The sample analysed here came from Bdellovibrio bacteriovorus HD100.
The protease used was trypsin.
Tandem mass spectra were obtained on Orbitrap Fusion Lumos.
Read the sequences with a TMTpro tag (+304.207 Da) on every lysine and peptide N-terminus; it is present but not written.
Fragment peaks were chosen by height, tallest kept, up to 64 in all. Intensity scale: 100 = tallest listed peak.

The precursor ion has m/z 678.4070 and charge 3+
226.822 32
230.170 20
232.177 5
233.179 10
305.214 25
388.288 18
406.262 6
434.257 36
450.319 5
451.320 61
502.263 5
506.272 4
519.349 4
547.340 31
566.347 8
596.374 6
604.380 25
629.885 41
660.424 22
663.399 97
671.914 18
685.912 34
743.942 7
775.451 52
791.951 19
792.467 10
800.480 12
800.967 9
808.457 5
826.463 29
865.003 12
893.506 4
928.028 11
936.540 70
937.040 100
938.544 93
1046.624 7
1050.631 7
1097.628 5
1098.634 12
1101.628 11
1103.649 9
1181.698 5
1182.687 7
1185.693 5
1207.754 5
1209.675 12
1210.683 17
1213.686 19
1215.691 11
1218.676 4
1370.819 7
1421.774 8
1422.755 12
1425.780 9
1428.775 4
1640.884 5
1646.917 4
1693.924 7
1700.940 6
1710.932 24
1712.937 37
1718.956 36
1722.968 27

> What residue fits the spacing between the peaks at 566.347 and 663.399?
The peaks are 97.052 apart, matching proline (P) with residue mass 97.053.

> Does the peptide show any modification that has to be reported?
No, there is none to report.

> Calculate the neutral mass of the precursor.
From (m/z − 1.00728) × 3 we get 2032.199 Da.

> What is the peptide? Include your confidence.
{"ELIDKYPDK": 0.99}

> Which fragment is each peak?
| m/z | ion |
|---|---|
| 305.214 | whole tag |
| 406.262 | a1 |
| 434.257 | b1 |
| 451.320 | y1 |
| 519.349 | a2 |
| 547.340 | b2 |
| 566.347 | y2 |
| 604.380 | b5 2+ |
| 629.885 | y5 2+ |
| 660.424 | b3 |
| 663.399 | y3 |
| 685.912 | b6 2+ |
| 743.942 | y7 2+ |
| 775.451 | b4 |
| 791.951 | b8 2+ |
| 800.480 | y8 2+ |
| 808.457 | y4-H2O |
| 826.463 | y4 |
| 1207.754 | b5 |
| 1370.819 | b6 |

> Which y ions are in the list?
y1, y2, y3, y4, y5, y7 and y8.

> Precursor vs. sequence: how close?
The calculated m/z is 678.4082, so the error is -1.7 ppm.